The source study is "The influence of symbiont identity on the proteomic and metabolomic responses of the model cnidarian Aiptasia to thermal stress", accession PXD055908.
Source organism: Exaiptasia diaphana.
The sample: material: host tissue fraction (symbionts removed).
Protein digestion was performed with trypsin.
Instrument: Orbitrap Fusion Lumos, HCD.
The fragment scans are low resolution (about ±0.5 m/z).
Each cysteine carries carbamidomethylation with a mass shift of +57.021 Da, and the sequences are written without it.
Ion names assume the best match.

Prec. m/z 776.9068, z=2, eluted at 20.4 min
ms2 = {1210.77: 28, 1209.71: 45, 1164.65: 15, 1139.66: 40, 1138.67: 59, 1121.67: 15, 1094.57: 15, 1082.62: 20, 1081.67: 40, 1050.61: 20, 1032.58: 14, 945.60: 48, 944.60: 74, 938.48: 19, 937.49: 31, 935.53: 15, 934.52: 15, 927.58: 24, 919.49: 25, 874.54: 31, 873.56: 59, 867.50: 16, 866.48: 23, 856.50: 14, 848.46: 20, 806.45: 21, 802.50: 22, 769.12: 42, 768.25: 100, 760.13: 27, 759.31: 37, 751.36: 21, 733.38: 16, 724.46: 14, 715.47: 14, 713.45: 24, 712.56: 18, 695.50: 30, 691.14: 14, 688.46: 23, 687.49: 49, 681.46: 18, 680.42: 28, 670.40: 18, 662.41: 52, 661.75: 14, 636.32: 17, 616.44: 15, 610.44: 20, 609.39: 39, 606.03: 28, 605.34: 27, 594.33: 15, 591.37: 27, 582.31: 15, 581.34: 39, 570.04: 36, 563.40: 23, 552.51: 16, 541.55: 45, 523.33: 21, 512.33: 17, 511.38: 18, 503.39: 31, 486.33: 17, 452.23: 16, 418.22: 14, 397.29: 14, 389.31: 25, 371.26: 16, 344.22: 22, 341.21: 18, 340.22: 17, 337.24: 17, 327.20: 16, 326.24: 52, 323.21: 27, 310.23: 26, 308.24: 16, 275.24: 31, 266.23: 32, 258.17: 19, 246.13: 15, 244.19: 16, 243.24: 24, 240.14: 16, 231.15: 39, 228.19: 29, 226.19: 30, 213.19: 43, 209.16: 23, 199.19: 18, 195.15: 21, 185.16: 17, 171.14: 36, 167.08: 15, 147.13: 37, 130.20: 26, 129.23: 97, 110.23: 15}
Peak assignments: [(147.13, "y1 +K"), (275.24, "y2 +K"), (389.31, "y3 +N"), (503.39, "y4 +N"), (616.44, "y5 +L"), (687.49, "y6 +A"), (802.50, "y7 +D"), (873.56, "y8 +A"), (944.60, "y9 +A"), (1081.67, "y10 +H"), (541.55, "y10^2"), (1138.67, "y11 +G"), (570.04, "y11^2"), (1209.71, "y12 +A"), (712.56, "y14^2 +TI"), (231.15, "b2 +ET"), (344.22, "b3 +I"), (609.39, "b6 +AGH"), (680.42, "b7 +A"), (751.36, "b8 +A"), (866.48, "b9 +D"), (937.49, "b10 +A"), (1050.61, "b11 +L"), (1164.65, "b12 +N"), (129.23, "y1-18"), (371.26, "y3-18"), (486.33, "y4-17"), (856.50, "y8-17"), (927.58, "y9-17"), (1121.67, "y11-17"), (213.19, "b2-18"), (326.24, "b3-18"), (397.29, "b4-18"), (591.37, "b6-18"), (733.38, "b8-18"), (848.46, "b9-18"), (919.49, "b10-18"), (1032.58, "b11-18"), (581.34, "a6"), (768.25, "p-18^2"), (110.23, "imm H"), (610.44, "b6 13C"), (688.46, "y6 13C"), (867.50, "b9 13C"), (874.54, "y8 13C"), (938.48, "b10 13C"), (945.60, "y9 13C"), (1082.62, "y10 13C"), (1139.66, "y11 13C"), (1210.77, "y12 13C")]
Assignment: ETIAGHAADALNNKK, probability 99%
Modified residues: none
Chemical formula: C65H109N21O23
Theoretical neutral mass: 1551.8005 Da
Precursor error: -0.9 ppm
Share of listed intensity explained: 60%
Bonds covered: 14 of 14
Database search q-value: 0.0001
Source protein: Uncharacterized protein (A0A913WWE5)